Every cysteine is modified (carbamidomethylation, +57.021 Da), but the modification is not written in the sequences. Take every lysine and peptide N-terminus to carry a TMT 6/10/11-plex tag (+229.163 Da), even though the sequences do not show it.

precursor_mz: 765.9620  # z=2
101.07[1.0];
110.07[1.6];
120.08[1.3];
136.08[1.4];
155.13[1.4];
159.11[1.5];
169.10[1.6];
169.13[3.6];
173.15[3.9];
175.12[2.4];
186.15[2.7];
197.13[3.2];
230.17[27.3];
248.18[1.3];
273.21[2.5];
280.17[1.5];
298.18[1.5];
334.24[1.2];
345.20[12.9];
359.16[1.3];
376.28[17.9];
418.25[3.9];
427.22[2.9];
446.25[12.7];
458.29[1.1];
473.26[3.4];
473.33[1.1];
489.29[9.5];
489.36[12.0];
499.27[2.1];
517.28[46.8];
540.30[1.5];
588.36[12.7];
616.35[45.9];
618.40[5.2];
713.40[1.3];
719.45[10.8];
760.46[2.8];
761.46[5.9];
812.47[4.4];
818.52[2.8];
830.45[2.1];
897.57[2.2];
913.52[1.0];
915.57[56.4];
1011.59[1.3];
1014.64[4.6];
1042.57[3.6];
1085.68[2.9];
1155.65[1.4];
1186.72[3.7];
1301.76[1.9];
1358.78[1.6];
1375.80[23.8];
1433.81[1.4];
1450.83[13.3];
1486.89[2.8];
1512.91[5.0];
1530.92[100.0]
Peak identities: precursor at 1530.92, y6 at 915.57, b3 at 517.28, b4 at 616.35, intact tag at 230.17, y1 at 376.28, b1 at 345.20, b2 at 446.25, a4 at 588.36, y2 at 489.36, y4 at 719.45, a3 at 489.29, y3 at 618.40, y7 at 1014.64, b6 at 812.47, a2 at 418.25, y9 at 1186.72, int(VP-CO) at 169.13, b8 at 1042.57, int(VP) at 197.13, y8 at 1085.68, int(PVTE) at 427.22, y5 at 818.52, y6-H2O at 897.57, b3-H2O at 499.27, int(PVT-H2O) at 280.17, int(PVT) at 298.18, int(PVTEL) at 540.30, b9 at 1155.65, b5 at 713.40, y6 2+ at 458.29, b7 at 913.52
Assignment: DTAVPVTELK
Conf.: 99%
Modified residues: only the fixed ones
Theoretical neutral mass: 1529.9071 Da
Error: +1.6 ppm
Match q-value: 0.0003
Protein: 2-oxoglutarate dehydrogenase E1 component (odhA, Q59106)
Residues: 552-561
Protein's organism: Cupriavidus necator
Termini: one end was not made by the enzyme
Residues the ladder does not order: none

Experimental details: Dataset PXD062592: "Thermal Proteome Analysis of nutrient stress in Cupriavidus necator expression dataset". Derived from Cupriavidus necator H16. The sample: strain: H16; material: cells. Proteins were subjected to digestion with trypsin. Instrument = Q Exactive. Fragment peaks have been charge-reduced to 1+ wherever their charge could be determined.